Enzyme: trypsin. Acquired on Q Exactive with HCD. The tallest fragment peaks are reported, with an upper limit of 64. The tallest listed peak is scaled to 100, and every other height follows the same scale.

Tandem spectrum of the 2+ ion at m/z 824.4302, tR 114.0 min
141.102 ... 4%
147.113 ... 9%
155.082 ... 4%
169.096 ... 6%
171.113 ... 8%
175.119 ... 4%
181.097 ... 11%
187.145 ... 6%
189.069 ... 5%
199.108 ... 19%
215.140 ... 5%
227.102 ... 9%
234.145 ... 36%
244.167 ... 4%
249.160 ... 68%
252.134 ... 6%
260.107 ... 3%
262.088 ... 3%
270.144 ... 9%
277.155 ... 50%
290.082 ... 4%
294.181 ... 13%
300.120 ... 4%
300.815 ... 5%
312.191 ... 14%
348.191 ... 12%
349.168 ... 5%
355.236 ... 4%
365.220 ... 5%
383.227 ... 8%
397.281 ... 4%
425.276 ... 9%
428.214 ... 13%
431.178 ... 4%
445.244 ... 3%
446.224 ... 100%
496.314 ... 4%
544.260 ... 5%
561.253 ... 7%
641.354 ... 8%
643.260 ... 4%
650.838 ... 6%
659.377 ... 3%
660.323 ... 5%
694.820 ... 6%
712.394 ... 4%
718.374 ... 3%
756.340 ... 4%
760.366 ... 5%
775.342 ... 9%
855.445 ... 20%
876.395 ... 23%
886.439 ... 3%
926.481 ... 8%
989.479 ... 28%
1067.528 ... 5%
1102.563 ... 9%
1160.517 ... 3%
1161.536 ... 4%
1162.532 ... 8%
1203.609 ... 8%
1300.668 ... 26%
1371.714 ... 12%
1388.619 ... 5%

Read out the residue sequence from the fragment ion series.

Taking the precursor at m/z 824.4302 with its charge of 2+, we get a neutral mass of 1646.846 Da.

From the C-terminus, the y series, with water plus one proton (19.018) as its origin:
y1 147.113: +128.095 = K
y2 234.145: +87.032 = S
y3 349.168: +115.023 = possibly D
y4 446.224: +97.056 = P
y5 561.253: +115.029 = D
y6 660.323: +99.070 = V
y7 775.342: +115.019 = D
y8 876.395: +101.053 = T
y9 989.479: +113.084 = L/I
y10 1102.563: +113.084 = L/I
y11 1203.609: +101.046 = T
y12 1300.668: +97.059 = P
y13 1371.714: +71.046 = A
Subtract the last y ion from the whole peptide (MH+): 276.14 = possibly L/I + Y

Reading from the N-terminal end, the b series starts at a proton (1.007):
b2 277.155: +276.148 = possibly L/I + Y
b3 348.191: +71.036 = A
b4 445.244: +97.053 = P
b6 659.377: +214.133 = possibly L/I + T

The steps fix (276.148 Da)APTLLTDVDP(115.023 Da)SK, where a mass stands for residues that they leave open. L stands for leucine or isoleucine, which have the same mass.

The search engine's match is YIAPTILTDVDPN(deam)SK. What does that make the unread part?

276.148: YI, 276.147 by calculation
115.023: N(deam), 115.027 by calculation
Calculated mass 1646.840 Da; observed 1646.846 Da.

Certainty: 0.99
Annotation: 141.102 [AP-CO internal]; 147.113 [y1]; 169.096 [AP internal]; 171.113 [PT-CO internal]; 181.097 [PT-H2O internal]; 187.145 [TI-CO internal]; 199.108 [PT internal]; 215.140 [TI internal]; 234.145 [y2]; 249.160 [a2]; 252.134 [APT-H2O internal]; 270.144 [APT internal]; 277.155 [b2]; 294.181 [PTI-H2O internal]; 300.120 [PN(deam)S internal]; 312.191 [PTI internal]; 348.191 [b3]; 349.168 [y3]; 383.227 [IAPT internal]; 425.276 [PTIL internal]; 428.214 [y4-H2O]; 431.178 [TDVD internal]; 445.244 [b4]; 446.224 [y4]; 561.253 [y5]; 641.354 [PTILTD internal]; 650.838 [y12^2]; 659.377 [b6]; 660.323 [y6]; 775.342 [y7]; 876.395 [y8]; 989.479 [y9]; 1102.563 [y10]; 1203.609 [y11]; 1300.668 [y12]; 1371.714 [y13]